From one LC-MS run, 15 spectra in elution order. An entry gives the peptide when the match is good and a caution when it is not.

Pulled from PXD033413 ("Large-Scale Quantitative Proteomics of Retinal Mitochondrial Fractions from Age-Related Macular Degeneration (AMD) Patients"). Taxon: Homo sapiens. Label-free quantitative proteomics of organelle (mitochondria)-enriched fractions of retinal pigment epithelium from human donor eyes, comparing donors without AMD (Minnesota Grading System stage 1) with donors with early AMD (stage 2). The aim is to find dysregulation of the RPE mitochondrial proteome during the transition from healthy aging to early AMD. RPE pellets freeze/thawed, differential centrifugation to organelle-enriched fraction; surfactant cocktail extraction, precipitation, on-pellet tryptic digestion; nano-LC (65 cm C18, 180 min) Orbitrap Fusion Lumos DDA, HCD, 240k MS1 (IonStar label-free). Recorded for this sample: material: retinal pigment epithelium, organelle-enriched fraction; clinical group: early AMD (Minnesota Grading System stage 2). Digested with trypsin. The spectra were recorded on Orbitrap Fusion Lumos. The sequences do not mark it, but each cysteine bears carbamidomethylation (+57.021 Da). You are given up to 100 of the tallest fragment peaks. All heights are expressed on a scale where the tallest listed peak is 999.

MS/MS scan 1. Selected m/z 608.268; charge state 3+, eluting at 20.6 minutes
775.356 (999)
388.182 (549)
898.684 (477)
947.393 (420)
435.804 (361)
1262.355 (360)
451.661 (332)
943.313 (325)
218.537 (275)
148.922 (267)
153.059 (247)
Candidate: STGEKEEGETPEDTGTR 60%
Fragment annotation: y_7 at 775.356, y_7^2 at 388.182, b_9 at 947.393

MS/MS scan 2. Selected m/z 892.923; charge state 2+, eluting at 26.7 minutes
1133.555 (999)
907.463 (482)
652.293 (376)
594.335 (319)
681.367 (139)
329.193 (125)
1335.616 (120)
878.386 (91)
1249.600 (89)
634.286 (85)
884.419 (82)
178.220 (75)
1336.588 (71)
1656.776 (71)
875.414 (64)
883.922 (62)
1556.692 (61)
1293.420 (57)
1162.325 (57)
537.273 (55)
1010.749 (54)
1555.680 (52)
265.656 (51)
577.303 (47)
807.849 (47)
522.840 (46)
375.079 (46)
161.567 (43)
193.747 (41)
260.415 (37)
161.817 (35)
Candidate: KTGYSDPEPESPPAPGR 99%
Molecular formula: C77H117N21O28
Theoretical neutral mass: 1783.8377 Da
Explained intensity: 74%
Species: Homo sapiens
Fragment annotation: y_3 at 329.193, y_6 at 594.335, y_7 at 681.367, y_9 at 907.463, y_11 at 1133.555, y_13 at 1335.616, b_6 at 652.293, b_8 at 878.386, y_6-NH3 at 577.303, b_6-H2O at 634.286, prec-H2O^2 at 883.922, prec-NH3^2 at 884.419

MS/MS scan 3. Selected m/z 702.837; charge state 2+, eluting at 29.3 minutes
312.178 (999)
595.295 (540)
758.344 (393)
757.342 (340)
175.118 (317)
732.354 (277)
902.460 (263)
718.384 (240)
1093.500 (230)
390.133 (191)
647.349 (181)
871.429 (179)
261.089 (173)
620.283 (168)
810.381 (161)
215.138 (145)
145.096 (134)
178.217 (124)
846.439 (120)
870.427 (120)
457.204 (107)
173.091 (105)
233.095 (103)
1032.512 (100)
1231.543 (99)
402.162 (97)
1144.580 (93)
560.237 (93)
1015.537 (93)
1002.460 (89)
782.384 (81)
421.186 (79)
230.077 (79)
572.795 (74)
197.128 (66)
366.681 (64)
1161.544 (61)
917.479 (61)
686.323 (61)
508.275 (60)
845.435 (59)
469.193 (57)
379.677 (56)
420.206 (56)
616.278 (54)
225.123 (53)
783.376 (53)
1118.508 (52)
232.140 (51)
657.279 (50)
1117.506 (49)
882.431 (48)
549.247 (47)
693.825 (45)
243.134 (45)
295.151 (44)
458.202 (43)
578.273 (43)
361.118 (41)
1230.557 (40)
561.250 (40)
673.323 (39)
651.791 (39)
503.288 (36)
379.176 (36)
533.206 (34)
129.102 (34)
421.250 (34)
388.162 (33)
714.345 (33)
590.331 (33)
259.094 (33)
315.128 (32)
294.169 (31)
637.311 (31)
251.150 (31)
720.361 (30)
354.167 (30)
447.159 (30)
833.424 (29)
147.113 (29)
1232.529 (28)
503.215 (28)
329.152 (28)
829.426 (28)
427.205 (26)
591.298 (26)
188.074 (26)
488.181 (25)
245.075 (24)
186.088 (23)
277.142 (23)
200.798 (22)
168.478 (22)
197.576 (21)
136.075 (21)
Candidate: MEELGLHPADHR 99%
Molecular formula: C59H93N19O19S
Theoretical neutral mass: 1403.6616 Da
Explained intensity: 49%
Species: Homo sapiens
Fragment annotation: y_1 at 175.118, y_2 at 312.178, y_3 at 427.205, y_5 at 595.295, y_6 at 732.354, y_6^2 at 366.681, y_7 at 845.435, y_8 at 902.460, y_9 at 1015.537, y_9^2 at 508.275, y_10 at 1144.580, y_10^2 at 572.795, y_11^2 at 637.311, b_2 at 261.089, b_3 at 390.133, b_4 at 503.215, b_5 at 560.237, b_6 at 673.323, b_7 at 810.381, b_10 at 1093.500, b_11 at 1230.557, y_2-H2O at 294.169, y_2-NH3 at 295.151, y_5-NH3 at 578.273, y_6-H2O at 714.345, a_2 at 233.095, a_7 at 782.384, prec-H2O^2 at 693.825, LH internal at 251.150, EE internal at 259.094, HPAD internal at 421.186
Probably co-isolated: ELEDAQAGSGTIGR (2+, m/z 702.34): y_2 at 232.140, b_2 at 243.134, y_7 at 647.349, y_8 at 718.384, y_9 at 846.439, y_10 at 917.479, y_11 at 1032.512, y_12 at 1161.544

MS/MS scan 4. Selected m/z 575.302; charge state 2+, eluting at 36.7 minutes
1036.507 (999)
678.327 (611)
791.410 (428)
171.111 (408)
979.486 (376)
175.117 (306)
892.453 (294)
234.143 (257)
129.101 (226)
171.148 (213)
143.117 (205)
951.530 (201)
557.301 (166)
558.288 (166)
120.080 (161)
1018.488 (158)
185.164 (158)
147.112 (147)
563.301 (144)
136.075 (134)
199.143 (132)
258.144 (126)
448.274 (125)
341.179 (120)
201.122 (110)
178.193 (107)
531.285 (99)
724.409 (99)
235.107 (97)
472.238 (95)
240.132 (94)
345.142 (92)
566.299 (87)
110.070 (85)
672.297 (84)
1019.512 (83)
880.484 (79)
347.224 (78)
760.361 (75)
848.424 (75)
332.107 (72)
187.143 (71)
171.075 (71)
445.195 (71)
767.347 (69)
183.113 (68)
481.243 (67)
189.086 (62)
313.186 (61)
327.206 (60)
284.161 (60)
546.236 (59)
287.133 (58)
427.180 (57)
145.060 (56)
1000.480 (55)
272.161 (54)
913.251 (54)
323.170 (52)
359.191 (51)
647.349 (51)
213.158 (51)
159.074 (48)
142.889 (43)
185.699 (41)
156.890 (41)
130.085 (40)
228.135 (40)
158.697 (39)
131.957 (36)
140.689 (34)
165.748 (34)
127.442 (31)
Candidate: IGSTIDDTISK 99%
Molecular formula: C48H84N12O20
Theoretical neutral mass: 1148.5925 Da
Explained intensity: 58%
Species: Homo sapiens
Fragment annotation: y_1 at 147.112, y_2 at 234.143, y_3 at 347.224, y_4 at 448.274, y_5 at 563.301, y_6 at 678.327, y_7 at 791.410, y_8 at 892.453, y_9 at 979.486, y_10 at 1036.507, b_2 at 171.111, b_3 at 258.144, b_4 at 359.191, y_1-H2O at 129.101, y_1-NH3 at 130.085, y_9-H2O^2 at 481.243, y_10-H2O at 1018.488, b_3-H2O at 240.132, b_4-H2O at 341.179, a_2 at 143.117, prec-H2O^2 at 566.299, GS internal at 145.060, ST-H2O internal at 171.075, IS-H2O internal at 183.113, ST internal at 189.086, IS internal at 201.122, DDT internal at 332.107

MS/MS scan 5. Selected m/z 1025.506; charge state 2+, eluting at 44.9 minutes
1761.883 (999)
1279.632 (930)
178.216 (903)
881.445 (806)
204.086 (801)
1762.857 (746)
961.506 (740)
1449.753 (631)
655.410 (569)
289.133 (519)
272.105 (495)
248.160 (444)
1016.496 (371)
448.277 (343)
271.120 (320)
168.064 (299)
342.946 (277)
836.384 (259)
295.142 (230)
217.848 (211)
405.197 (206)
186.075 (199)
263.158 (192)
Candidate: CKPSQGLSTEENLSASITK 90%
Molecular formula: C84H144N24O33S
Theoretical neutral mass: 2049.0048 Da
Explained intensity: 53%
Species: Homo sapiens
Fragment annotation: y_2 at 248.160, y_4 at 448.277, y_12 at 1279.632, y_14 at 1449.753, y_17 at 1761.883, y_17^2 at 881.445, b_2 at 289.133, b_2-H2O at 271.120, b_2-NH3 at 272.105, b_16-H2O^2 at 836.384, prec-H2O^2 at 1016.496

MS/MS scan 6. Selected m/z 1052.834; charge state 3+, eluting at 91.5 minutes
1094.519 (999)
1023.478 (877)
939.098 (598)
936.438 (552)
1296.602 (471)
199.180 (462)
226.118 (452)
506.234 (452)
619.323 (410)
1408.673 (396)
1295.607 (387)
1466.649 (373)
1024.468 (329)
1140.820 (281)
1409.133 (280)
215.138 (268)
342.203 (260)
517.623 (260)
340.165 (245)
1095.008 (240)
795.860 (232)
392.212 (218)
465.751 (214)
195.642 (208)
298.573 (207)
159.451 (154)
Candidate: LLDPQNSNSPLTHGCLDSLASTTDICQAK 90%
Molecular formula: C130H214N38O49S2
Theoretical neutral mass: 3155.4863 Da
Explained intensity: 55%
Species: Homo sapiens
Fragment annotation: y_4 at 506.234, y_5 at 619.323, y_8 at 936.438, y_9 at 1023.478, y_10 at 1094.519, y_24^2 at 1295.607, b_3 at 342.203, a_2 at 199.180, LT internal at 215.138, PQ internal at 226.118, PQN internal at 340.165

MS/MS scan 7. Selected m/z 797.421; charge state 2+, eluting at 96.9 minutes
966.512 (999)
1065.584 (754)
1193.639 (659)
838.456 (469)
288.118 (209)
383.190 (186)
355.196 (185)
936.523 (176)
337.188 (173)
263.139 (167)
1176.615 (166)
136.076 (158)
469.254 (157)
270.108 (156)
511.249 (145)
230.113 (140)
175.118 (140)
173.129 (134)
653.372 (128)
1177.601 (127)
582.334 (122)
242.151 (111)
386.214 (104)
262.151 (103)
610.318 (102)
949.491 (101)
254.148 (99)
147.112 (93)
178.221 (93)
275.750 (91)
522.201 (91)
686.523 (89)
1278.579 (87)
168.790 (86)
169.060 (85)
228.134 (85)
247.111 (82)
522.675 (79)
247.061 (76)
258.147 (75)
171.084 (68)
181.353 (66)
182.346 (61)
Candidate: EGTIQVQGQALFFR 99%
Molecular formula: C72H112N20O21
Theoretical neutral mass: 1592.8311 Da
Explained intensity: 64%
Species: Homo sapiens
Fragment annotation: y_1 at 175.118, y_3 at 469.254, y_4 at 582.334, y_5 at 653.372, y_7 at 838.456, y_8 at 966.512, y_9 at 1065.584, y_10 at 1193.639, b_3 at 288.118, y_8-NH3 at 949.491, y_10-NH3 at 1176.615, b_2-H2O at 169.060, b_3-H2O at 270.108, b_4-H2O at 383.190, b_5-H2O at 511.249, b_6-H2O at 610.318, QV internal at 228.134, IQ internal at 242.151

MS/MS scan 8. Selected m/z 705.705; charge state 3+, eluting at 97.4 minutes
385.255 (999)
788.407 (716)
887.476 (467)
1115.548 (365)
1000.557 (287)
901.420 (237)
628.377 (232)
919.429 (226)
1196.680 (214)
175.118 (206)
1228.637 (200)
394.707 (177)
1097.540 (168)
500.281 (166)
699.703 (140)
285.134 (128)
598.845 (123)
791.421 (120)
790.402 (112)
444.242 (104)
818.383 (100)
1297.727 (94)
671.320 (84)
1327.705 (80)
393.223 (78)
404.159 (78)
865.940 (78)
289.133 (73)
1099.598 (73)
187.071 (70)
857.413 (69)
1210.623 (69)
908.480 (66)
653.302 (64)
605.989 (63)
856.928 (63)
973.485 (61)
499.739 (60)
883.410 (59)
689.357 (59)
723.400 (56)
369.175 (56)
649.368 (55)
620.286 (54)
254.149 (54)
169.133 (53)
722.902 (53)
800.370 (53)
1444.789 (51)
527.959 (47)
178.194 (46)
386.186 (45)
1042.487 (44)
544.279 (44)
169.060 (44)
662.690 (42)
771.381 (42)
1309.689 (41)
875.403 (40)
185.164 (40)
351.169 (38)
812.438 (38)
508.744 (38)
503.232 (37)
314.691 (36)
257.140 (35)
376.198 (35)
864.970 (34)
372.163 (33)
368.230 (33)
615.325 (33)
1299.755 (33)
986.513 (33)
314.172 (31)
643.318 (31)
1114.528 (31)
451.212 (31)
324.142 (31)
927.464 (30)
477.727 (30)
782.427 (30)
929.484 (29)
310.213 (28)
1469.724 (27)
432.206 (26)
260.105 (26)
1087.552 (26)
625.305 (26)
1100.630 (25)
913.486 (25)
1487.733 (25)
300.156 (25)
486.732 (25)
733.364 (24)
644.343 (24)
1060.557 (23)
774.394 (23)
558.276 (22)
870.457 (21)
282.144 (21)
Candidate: EGISFHFTPVLVCKDPIR 99%
Molecular formula: C97H151N25O26S
Theoretical neutral mass: 2114.0983 Da
Explained intensity: 81%
Species: Homo sapiens
Fragment annotation: y_1 at 175.118, y_3 at 385.255, y_4 at 500.281, y_5 at 628.377, y_5^2 at 314.691, y_6 at 788.407, y_6^2 at 394.707, y_7 at 887.476, y_7^2 at 444.242, y_8 at 1000.557, y_10 at 1196.680, y_10^2 at 598.845, y_11 at 1297.727, y_11^2 at 649.368, y_12 at 1444.789, y_12^2 at 722.902, y_14^2 at 864.970, y_15^2 at 908.480, y_15^3 at 605.989, y_17^3 at 662.690, b_2 at 187.071, b_3 at 300.156, b_6 at 671.320, b_7 at 818.383, b_8 at 919.429, b_9^2 at 508.744, b_10 at 1115.548, b_10^2 at 558.276, b_11 at 1228.637, b_12 at 1327.705, b_13 at 1487.733, b_15^2 at 865.940, y_3-NH3 at 368.230, y_6-NH3 at 771.381, y_7-NH3 at 870.457, y_13-H2O^2 at 782.427, b_2-H2O at 169.060, b_3-H2O at 282.144, b_4-H2O at 369.175, b_6-H2O at 653.302, b_7-H2O at 800.370, b_8-H2O at 901.420, b_8-H2O^2 at 451.212, b_9-H2O^2 at 499.739, b_10-H2O at 1097.540, b_11-H2O at 1210.623, b_12-H2O at 1309.689, b_13-H2O at 1469.724, b_15-H2O^2 at 856.928, b_15-NH3^2 at 857.413, a_6 at 643.318, a_10 at 1087.552, prec-H2O^3 at 699.703, FH-CO internal at 257.140, VC internal at 260.105, FH internal at 285.134, CK internal at 289.133, PVL internal at 310.213, SFH internal at 372.163, CKD internal at 404.159, y_12^2 isotope at 723.400

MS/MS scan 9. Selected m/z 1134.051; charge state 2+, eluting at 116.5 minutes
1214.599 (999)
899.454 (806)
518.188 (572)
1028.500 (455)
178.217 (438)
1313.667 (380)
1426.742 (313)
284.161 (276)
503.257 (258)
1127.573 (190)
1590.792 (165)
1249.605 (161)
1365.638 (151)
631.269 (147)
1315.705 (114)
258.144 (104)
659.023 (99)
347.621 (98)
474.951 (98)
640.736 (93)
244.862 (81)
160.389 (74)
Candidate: AMLTCTYLVSVEPALDEQAR 90%
Molecular formula: C97H159N25O33S2
Theoretical neutral mass: 2266.0974 Da
Explained intensity: 56%
Species: Homo sapiens
Fragment annotation: y_4 at 503.257, y_8 at 899.454, y_9 at 1028.500, y_10 at 1127.573, y_11 at 1214.599, y_12 at 1313.667, y_13 at 1426.742

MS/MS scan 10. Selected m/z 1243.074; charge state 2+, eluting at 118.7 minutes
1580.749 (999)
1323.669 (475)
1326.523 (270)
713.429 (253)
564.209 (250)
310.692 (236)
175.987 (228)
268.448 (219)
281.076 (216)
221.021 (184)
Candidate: FFVTSCYPCPGPNMNPIALGSR 60%
Fragment annotation: y_7 at 713.429, y_13 at 1323.669, y_15 at 1580.749

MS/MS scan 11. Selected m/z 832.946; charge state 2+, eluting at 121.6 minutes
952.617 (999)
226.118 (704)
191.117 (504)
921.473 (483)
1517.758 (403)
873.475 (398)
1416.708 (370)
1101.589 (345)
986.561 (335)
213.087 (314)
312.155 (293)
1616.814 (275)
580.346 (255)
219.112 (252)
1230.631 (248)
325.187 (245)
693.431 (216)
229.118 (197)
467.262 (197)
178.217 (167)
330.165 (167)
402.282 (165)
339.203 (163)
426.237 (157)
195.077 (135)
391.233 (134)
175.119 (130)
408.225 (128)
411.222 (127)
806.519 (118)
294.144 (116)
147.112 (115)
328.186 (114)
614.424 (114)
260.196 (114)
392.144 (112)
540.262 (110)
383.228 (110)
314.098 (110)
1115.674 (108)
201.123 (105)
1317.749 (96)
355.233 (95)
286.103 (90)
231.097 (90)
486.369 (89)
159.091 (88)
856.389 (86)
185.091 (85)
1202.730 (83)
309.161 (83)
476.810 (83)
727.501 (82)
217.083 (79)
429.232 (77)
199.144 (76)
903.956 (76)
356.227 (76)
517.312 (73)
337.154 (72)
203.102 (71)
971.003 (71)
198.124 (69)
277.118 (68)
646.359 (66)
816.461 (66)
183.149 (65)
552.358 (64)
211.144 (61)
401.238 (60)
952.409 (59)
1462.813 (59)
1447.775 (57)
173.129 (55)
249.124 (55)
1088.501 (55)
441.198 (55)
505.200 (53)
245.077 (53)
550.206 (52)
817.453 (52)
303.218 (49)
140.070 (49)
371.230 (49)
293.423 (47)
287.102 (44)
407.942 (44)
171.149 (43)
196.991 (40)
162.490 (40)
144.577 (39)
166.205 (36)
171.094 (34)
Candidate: AFEDSYPQLQLIIK 99%
Molecular formula: C78H121N17O23
Theoretical neutral mass: 1663.8821 Da
Explained intensity: 28%
Species: Homo sapiens
Fragment annotation: y_1 at 147.112, y_2 at 260.196, y_4 at 486.369, y_5 at 614.424, y_6 at 727.501, y_8 at 952.617, y_8^2 at 476.810, y_9 at 1115.674, y_10 at 1202.730, y_11 at 1317.749, b_2 at 219.112, b_5 at 550.206, a_2 at 191.117, PQL internal at 339.203, LQL internal at 355.233, FED internal at 392.144, PQLQ internal at 467.262, PQLQL internal at 580.346, PQLQLI internal at 693.431
Probably co-isolated: ETVVEVPQVTWEDIGGLEDVKR (3+, m/z 833.43): y_1 at 175.119, b_2 at 231.097, b_3 at 330.165, y_3 at 402.282, b_4 at 429.232, y_4 at 517.312, y_7 at 816.461, y_8 at 873.475, y_9 at 986.561, y_10 at 1101.589, y_11 at 1230.631, y_12 at 1416.708, y_13 at 1517.758, y_14 at 1616.814

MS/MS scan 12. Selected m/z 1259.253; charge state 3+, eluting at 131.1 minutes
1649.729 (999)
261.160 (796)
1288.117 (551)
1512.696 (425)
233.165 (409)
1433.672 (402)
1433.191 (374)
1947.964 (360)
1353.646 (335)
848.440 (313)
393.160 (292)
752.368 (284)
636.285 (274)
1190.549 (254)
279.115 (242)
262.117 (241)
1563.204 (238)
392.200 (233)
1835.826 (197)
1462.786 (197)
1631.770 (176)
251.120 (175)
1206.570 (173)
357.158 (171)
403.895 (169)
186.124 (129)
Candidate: IFMFNVCGTMPVCGTILGKPASGCEAETQTEELK 60%
Fragment annotation: y_7 at 848.440, y_15 at 1649.729, y_18 at 1947.964, y_24^2 at 1288.117, y_25^2 at 1353.646, y_28^2 at 1512.696, b_2 at 261.160, b_3 at 392.200, b_6 at 752.368, b_5-NH3 at 636.285, a_2 at 233.165, GK internal at 186.124, FM-CO internal at 251.120, FN internal at 262.117, FM internal at 279.115, PVC internal at 357.158, MFN internal at 393.160

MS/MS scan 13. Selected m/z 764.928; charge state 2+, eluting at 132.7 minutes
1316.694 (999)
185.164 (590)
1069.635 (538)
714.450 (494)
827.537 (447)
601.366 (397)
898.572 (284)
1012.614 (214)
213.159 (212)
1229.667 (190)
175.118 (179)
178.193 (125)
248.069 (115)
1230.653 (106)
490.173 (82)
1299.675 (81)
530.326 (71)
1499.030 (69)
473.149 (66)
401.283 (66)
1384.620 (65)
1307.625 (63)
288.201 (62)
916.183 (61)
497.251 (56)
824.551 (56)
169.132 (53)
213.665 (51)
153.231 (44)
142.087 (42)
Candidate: IVSCGNAIIAELLR 99%
Molecular formula: C66H117N19O20S
Theoretical neutral mass: 1527.8443 Da
Explained intensity: 84%
Species: Homo sapiens
Fragment annotation: y_1 at 175.118, y_2 at 288.201, y_3 at 401.283, y_4 at 530.326, y_5 at 601.366, y_6 at 714.450, y_7 at 827.537, y_8 at 898.572, y_9 at 1012.614, y_10 at 1069.635, y_11 at 1229.667, y_12 at 1316.694, b_2 at 213.159, y_12-NH3 at 1299.675, a_2 at 185.164, SC internal at 248.069

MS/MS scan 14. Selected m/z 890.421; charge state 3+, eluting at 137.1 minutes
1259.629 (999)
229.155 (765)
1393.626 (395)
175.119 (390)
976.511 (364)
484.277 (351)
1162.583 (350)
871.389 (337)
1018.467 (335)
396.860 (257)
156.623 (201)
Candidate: AYHLQEEFGSTFPADSMLLDLER 90%
Molecular formula: C119H177N29O39S
Theoretical neutral mass: 2668.2479 Da
Explained intensity: 67%
Species: Homo sapiens
Fragment annotation: y_1 at 175.119, y_8 at 976.511, y_10 at 1162.583, y_11 at 1259.629, b_7 at 871.389, b_8 at 1018.467, b_12-NH3 at 1393.626

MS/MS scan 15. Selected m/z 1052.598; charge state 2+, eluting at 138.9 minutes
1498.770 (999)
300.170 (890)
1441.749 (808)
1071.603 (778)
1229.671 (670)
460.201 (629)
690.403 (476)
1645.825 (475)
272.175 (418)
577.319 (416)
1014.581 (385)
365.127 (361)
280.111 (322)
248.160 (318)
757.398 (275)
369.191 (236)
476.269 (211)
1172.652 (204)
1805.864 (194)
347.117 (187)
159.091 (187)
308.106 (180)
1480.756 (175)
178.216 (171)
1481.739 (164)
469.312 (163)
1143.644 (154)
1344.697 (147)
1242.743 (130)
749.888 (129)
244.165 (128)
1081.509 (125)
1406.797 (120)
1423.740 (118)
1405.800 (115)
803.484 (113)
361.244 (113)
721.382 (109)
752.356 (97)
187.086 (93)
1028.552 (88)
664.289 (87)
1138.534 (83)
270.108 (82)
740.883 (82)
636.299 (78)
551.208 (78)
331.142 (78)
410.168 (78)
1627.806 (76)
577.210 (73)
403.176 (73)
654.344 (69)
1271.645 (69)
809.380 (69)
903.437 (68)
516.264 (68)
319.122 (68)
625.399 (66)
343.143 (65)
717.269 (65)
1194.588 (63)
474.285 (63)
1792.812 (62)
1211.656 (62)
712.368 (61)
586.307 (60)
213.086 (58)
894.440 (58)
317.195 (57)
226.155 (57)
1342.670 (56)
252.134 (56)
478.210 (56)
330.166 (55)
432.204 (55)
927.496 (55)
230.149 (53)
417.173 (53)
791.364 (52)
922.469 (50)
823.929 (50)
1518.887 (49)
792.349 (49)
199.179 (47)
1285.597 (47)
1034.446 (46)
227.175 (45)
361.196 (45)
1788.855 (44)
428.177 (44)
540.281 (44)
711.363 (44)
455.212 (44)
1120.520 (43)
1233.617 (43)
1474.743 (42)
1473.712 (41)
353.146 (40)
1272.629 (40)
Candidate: ILEETLYVYELLGVPKPK 90%
Molecular formula: C101H162N20O28
Theoretical neutral mass: 2103.1867 Da
Explained intensity: 6%
Species: Homo sapiens
Fragment annotation: y_2 at 244.165, y_4 at 469.312, y_6 at 625.399, y_11 at 1242.743, y_12 at 1405.800, y_13 at 1518.887, b_2 at 227.175, b_5 at 586.307, y_2-H2O at 226.155, a_2 at 199.179, y_12 isotope at 1406.797
Probably co-isolated: IWCFGPDGTGPNILTDITK (2+, m/z 1053.02): y_2 at 248.160, b_2 at 300.170, y_3 at 361.244, b_3 at 460.201, y_4 at 476.269, y_5 at 577.319, b_5 at 664.289, y_6 at 690.403, y_7 at 803.484, y_9 at 1014.581, y_10 at 1071.603, y_11 at 1172.652, y_12 at 1229.671, y_13 at 1344.697, y_14 at 1441.749, y_15 at 1498.770, y_17 at 1805.864